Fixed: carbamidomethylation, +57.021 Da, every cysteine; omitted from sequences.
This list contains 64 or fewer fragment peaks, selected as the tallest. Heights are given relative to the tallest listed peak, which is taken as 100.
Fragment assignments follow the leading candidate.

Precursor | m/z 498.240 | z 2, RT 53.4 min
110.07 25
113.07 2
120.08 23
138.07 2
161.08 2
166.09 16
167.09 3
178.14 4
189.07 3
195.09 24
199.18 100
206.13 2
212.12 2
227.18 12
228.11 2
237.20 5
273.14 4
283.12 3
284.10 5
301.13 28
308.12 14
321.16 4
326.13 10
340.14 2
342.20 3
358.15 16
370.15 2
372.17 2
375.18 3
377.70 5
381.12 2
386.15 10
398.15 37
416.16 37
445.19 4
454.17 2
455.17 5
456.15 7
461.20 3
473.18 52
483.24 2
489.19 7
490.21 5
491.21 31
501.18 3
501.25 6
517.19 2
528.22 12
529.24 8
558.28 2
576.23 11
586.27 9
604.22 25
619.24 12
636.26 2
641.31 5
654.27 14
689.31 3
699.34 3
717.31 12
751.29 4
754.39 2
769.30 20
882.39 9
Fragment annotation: 110.07 (immonium H); 120.08 (immonium F); 166.09 (y1); 167.09 (y1 13C); 199.18 (a2); 227.18 (b2); 326.13 (internal-HGM); 342.20 (b3); 358.15 (internal-YHG); 416.16 (internal-DYH); 473.18 (internal-DYHG); 489.19 (internal-YHGM); 491.21 (y4); 529.24 (internal-LDYH); 654.27 (y5); 699.34 (b6); 751.29 (y6-H2O); 769.30 (y6); 882.39 (y7)
Interpretation: LLDYHGMF
Confidence: firm, 99%
Other contenders: none
Intensity explained: 57%
Neutral mass: 994.465 Da

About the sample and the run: Taxonomy: Homo sapiens. Precursor fragmentation: HCD.